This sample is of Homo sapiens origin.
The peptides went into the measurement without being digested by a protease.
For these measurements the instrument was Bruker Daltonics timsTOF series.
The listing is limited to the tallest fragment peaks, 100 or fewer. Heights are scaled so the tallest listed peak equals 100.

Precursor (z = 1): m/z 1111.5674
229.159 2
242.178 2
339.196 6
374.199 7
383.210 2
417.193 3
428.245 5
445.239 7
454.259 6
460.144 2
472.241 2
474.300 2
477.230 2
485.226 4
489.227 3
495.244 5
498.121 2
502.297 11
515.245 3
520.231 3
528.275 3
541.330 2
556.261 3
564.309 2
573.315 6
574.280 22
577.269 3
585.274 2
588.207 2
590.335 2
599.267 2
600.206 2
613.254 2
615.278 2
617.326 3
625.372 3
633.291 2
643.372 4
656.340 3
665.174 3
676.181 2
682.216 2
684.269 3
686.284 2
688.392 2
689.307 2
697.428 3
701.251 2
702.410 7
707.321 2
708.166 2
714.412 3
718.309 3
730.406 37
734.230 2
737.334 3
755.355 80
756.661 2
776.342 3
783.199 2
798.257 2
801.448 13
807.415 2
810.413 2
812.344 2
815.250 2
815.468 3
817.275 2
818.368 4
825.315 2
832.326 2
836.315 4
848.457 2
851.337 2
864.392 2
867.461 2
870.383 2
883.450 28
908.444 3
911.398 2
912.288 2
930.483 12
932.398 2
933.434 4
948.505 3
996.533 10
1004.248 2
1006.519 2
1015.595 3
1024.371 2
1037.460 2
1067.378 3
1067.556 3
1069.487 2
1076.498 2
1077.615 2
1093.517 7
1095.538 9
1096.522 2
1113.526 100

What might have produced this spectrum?
1) DIKPYIAEY 99%

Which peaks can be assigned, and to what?
y4 at 495.244; y6 at 755.355; y7 at 883.450; y8 at 996.533; b4 at 454.259; b5 at 617.326; b6 at 730.406; b7 at 801.448; b8 at 930.483; y4-18 at 477.230; y6-18 at 737.334; a6 at 702.410; PYI internal at 374.199; PYIA internal at 445.239; IKPY internal at 502.297; PYIAE internal at 574.280

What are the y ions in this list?
y4, y6, y7 and y8.

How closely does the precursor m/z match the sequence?
m/z (calc) = 1111.5670; error = +0.4 ppm.